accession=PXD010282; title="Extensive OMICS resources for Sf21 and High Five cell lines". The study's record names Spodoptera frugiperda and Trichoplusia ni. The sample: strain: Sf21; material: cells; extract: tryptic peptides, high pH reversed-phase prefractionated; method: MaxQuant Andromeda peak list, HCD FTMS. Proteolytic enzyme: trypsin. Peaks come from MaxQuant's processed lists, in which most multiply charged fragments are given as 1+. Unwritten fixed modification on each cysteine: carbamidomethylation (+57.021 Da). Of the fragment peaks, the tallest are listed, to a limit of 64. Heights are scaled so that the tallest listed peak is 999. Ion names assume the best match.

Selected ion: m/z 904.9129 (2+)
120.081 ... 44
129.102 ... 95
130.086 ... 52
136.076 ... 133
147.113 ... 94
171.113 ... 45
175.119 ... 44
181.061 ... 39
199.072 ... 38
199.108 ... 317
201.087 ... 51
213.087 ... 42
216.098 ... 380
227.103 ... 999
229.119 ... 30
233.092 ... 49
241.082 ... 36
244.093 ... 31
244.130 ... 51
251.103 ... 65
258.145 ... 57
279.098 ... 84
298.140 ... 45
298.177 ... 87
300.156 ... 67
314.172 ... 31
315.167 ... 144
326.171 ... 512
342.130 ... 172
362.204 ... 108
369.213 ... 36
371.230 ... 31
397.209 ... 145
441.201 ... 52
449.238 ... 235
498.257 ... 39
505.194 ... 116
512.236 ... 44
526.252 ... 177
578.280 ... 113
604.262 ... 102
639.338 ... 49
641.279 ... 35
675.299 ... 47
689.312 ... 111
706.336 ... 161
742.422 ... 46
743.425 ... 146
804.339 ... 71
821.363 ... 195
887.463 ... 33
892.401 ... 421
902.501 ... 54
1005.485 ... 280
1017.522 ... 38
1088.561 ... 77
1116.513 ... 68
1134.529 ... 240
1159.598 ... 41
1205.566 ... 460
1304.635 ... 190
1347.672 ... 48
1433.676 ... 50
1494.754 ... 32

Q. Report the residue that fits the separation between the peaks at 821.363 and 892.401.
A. Spacing 71.038 -> alanine (A), residue mass 71.037.

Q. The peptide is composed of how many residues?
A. Length: 16 residues.

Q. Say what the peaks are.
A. y1-18 (129.10) | y1-17 (130.09) | Y immonium (136.08) | y1 (147.11) | VA internal (171.11) | PE-28 internal (199.11) | AE internal (201.09) | DP internal (213.09) | SQ internal (216.10) | PE internal (227.10) | EV internal (229.12) | DQ internal (244.09) | a2 (251.10) | y2-17 (258.15) | b2 (279.10) | EVA internal (300.16) | AEI internal (314.17) | PEV internal (326.17) | DPE internal (342.13) | y3 (362.20) | PEVA internal (397.21) | DPEV internal (441.20) | y4 (449.24) | b4 (505.19) | PEVAE internal (526.25) | y5 (578.28) | b5 (604.26) | PEVAEI internal (639.34) | b6 (675.30) | y6-17 (689.31) | y6 (706.34) | b7 (804.34) | y7 (821.36) | y8 (892.40) | y9 (1005.49) | y10-18 (1116.51) | y10 (1134.53) | y11 (1205.57) | y12 (1304.64) | y13 (1433.68)

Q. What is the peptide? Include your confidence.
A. YDPEVAEIADQESSQK, 99%

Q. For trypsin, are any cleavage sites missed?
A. The peptide contains none.

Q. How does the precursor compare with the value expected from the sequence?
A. The error is 0.0 ppm relative to the theoretical m/z of 904.9129.

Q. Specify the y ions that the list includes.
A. y1, y3, y4, y5, y6, y7, y8, y9, y10, y11, y12 and y13.

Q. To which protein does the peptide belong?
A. SFRICE_012784 (SFRICE_012784, A0A2H1V5N1, Spodoptera frugiperda), residues 1620 to 1635.